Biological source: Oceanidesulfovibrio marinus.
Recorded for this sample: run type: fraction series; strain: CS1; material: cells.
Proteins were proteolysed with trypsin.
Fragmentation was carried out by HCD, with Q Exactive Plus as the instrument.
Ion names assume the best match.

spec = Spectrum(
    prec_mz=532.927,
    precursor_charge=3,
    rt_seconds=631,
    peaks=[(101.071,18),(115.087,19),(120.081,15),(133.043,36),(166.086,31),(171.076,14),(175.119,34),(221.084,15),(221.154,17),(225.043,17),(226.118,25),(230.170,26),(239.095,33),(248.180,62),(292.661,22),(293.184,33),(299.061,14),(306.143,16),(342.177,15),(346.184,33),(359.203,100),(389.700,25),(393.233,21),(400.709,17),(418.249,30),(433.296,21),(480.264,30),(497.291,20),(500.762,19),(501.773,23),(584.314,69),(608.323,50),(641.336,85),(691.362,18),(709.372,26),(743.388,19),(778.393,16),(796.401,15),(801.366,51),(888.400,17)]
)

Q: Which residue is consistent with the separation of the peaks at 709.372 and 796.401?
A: Peak-to-peak difference 87.029; matches serine (S), residue mass 87.032.

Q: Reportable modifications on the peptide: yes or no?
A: Reportable modification: yes; a TMT 6/10/11-plex tag on the N-terminus and carbamidomethylation on C6.

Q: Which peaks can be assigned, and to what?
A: 175.119 y(1) +R, 359.203 y(3) +PS, 584.314 y(5) +PQ, 292.661 y(5)++, 641.336 y(6) +G, 801.366 y(7) +C[+57.0215], 888.400 y(8) +S, 393.233 b(1) +[+229.1629]-Y, 480.264 b(2) +S, 608.323 b(3) +Q, 709.372 b(4) +T, 796.401 b(5) +S, 342.177 y(3)-NH3, 691.362 b(4)-H2O, 778.393 b(5)-H2O, 226.118 internal PQ, 101.071 immonium Q, 133.043 immonium C(cam), 230.170 intact tag

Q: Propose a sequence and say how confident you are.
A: [+229.1629]-YSQTSC[+57.0215]GPQPSR
Match confidence: 99%
Runners-up: none

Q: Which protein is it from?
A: Envelope stress response membrane protein PspC (DQK91_04005, A0A6P1ZJS9), residues 90 to 101.

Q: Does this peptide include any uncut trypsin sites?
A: No site was missed.

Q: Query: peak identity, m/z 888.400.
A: For m/z 888.400, the assignment is y(8): the last 8 residues (SCGPQPSR), charge 1+.